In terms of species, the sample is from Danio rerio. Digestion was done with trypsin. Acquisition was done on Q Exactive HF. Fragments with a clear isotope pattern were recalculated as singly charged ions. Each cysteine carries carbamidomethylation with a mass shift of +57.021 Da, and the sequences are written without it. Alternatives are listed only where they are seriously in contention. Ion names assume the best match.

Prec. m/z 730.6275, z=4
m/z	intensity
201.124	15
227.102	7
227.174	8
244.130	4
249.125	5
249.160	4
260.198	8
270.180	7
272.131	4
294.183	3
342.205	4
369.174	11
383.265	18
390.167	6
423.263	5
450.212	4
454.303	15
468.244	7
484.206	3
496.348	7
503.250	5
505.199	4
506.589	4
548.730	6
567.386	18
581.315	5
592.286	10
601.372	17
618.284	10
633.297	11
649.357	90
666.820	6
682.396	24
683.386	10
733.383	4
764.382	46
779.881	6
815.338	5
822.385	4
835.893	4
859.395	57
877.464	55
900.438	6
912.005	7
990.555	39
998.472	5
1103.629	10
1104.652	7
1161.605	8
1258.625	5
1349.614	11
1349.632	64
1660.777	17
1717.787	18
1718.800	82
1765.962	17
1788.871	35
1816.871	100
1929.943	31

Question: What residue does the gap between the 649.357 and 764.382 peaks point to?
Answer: Gap 115.025: aspartate (D), residue mass 115.027.

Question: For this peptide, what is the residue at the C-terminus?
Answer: Lysine, written K.

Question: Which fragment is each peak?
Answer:
mz,ion
260.198,y2 +LK
423.263,y3 +Y
649.357,y5 +PE
764.382,y6 +D
877.464,y7 +I
990.555,y8 +L
1103.629,y9 +L
272.131,b2 +RD
633.297,b5 +FVD
998.472,b8 +HLD
1349.632,b11 +HVD
1660.777,b14 +PVD
1717.787,b15 +G
859.395,b15(2+)
1816.871,b16 +V
1929.943,b17 +L
822.385,b14-17(2+)
900.438,b16-17(2+)
1788.871,a16
227.102,internal PE
227.174,internal LL
270.180,internal GVL
342.205,internal LID
369.174,internal PVDG
383.265,internal GVLL
390.167,internal PEY
468.244,internal PVDGV
503.250,internal PEYL

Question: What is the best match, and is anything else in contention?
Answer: RDFVDHLDHVDPVDGVLLIDPEYLK, firm, 99%

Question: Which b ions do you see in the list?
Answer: b2, b5, b8, b11, b14, b15, b16 and b17.

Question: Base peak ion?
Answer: m/z 1816.871 is assigned as b16, that is, the first 16 residues (RDFVDHLDHVDPVDGV), charge 1+.